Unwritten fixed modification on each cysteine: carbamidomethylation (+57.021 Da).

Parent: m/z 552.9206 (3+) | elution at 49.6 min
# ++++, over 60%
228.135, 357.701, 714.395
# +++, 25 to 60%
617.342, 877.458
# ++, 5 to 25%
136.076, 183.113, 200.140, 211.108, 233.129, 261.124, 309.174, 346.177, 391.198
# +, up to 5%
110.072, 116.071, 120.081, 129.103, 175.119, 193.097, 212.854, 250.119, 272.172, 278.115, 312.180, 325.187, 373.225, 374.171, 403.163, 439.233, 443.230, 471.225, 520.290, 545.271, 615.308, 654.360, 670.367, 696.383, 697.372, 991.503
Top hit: GYFMHFSTAGGPEGAK
Chance of being right: 0.60
Precursor neutral mass: 1655.740 Da
Matched peaks:
615.308  y7+
129.103  y1-H2O+
200.140  y2-H2O+
193.097  a2+
110.072  H immonium
120.081  F immonium
136.076  Y immonium
Another precursor seems to contribute: LNYPPFTPR, 2+, precursor 552.80. Ions: y1+ 175.119, b2+ 228.135, y2+ 272.172, b3+ 391.198, y4+ 520.290, y5+ 617.342, y6+ 714.395, y7+ 877.458, y8+ 991.503

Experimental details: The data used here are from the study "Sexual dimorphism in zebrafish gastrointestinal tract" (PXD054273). Species sampled: Danio rerio. The sample: material: gastrointestinal tract. Protease: trypsin. Fragment spectra were generated by HCD and measured on Q Exactive HF.